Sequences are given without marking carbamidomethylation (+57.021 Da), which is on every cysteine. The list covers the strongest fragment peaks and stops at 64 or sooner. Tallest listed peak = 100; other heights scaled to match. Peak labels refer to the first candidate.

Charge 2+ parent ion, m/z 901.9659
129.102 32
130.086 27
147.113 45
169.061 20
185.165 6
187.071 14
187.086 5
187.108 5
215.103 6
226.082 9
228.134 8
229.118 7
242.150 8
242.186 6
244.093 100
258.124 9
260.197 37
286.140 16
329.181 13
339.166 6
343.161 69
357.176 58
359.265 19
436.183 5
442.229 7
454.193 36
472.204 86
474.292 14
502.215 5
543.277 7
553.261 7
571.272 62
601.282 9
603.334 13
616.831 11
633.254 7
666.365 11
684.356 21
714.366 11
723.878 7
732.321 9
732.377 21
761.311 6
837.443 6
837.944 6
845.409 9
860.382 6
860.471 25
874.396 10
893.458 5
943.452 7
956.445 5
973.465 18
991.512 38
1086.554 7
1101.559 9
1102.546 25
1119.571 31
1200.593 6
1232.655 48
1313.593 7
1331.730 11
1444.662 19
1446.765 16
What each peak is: {"y1": 147.11, "y2": 260.20, "y3": 359.27, "y4": 474.29, "y5": 603.33, "y6": 732.38, "y7": 860.47, "y8": 991.51, "y9": 1119.57, "y10": 1232.66, "y10++": 616.83, "y11": 1331.73, "y11++": 666.37, "y12++": 723.88, "y15++": 837.44, "b2": 187.07, "b3": 244.09, "b4": 357.18, "b5": 472.20, "b6": 571.27, "b7": 684.36, "b9": 943.45, "b11": 1200.59, "b13": 1444.66, "y1-H2O": 129.10, "y1-NH3": 130.09, "y2-H2O": 242.19, "y6-H2O": 714.37, "y9-H2O": 1101.56, "y9-NH3": 1102.55, "b2-H2O": 169.06, "b3-H2O": 226.08, "b4-H2O": 339.17, "b5-H2O": 454.19, "b6-H2O": 553.26, "a4": 329.18, "a6": 543.28, "prec-NH3++": 893.46, "DV-CO internal": 187.11, "DV internal": 215.10, "GGL internal": 228.13, "LD internal": 229.12, "LQ internal": 242.15, "GLD internal": 286.14, "GGLD internal": 343.16, "KEED internal": 502.22, "y15++ M+1": 837.94}
Top hit: (+42.01)-SGGLDVLQMKEEDVLK - near certain
Modified residues: acetylation on the N-terminus
Elemental formula: C77H131N19O28S
Calculated mass: 1801.9132 Da
Matched intensity: 88%
Organism: Dicentrarchus labrax
Observed mass: 1801.917 Da
Residues the ladder does not order: none

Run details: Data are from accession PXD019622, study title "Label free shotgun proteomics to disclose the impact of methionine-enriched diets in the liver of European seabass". Taxonomy: Dicentrarchus labrax. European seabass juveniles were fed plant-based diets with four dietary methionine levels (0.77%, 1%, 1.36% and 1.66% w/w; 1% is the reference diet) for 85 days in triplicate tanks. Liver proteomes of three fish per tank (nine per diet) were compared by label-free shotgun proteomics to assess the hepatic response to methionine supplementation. Digestion enzyme: trypsin. The experiment used Q Exactive as its mass spectrometer.